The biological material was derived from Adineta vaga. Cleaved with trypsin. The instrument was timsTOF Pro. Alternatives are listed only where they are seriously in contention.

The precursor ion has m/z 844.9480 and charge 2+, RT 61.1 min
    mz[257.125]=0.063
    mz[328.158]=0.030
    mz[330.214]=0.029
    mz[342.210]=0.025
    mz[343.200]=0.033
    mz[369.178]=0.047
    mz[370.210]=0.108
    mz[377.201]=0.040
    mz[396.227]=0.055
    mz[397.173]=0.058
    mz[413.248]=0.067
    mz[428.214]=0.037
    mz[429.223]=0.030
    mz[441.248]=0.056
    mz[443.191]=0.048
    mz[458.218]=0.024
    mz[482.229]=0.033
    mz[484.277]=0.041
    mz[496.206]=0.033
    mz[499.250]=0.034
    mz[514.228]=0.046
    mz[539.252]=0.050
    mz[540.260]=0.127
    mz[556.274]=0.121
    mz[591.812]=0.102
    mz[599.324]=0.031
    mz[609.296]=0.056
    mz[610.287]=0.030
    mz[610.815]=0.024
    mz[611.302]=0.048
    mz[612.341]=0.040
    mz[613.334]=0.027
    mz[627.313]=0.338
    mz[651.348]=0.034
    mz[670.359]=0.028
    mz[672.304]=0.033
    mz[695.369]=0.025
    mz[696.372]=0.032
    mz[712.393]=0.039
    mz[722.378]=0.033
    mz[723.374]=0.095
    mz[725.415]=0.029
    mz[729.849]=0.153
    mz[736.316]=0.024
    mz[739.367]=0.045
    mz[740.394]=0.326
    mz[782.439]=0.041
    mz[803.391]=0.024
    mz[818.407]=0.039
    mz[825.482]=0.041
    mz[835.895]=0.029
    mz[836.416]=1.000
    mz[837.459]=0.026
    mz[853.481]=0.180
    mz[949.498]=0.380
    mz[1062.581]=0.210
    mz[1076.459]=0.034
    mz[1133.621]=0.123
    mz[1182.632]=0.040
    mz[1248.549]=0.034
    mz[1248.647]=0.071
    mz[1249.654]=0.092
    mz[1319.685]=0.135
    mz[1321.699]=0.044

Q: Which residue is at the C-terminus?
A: Lysine (K)

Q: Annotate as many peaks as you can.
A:
| m/z | ion |
|---|---|
| 377.20 | y3 |
| 540.26 | y4 |
| 611.30 | y5 |
| 739.37 | y7 |
| 836.42 | y8 |
| 949.50 | y9 |
| 1062.58 | y10 |
| 1133.62 | y11 |
| 1248.65 | y12 |
| 1319.69 | y13 |
| 257.13 | b3 |
| 370.21 | b4 |
| 441.25 | b5 |
| 556.27 | b6 |
| 627.31 | b7 |
| 740.39 | b8 |
| 853.48 | b9 |
| 818.41 | y8-18 |
| 651.35 | y13-18^2 |
| 539.25 | b6-17 |
| 609.30 | b7-18 |
| 610.29 | b7-17 |
| 722.38 | b8-18 |
| 723.37 | b8-17 |
| 413.25 | a5 |
| 825.48 | a9 |
| 428.21 | internal QIAD |
| 1249.65 | y12 M+1 |

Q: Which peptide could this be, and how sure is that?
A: GAQIADAILPGAAYTEK, probability 0.99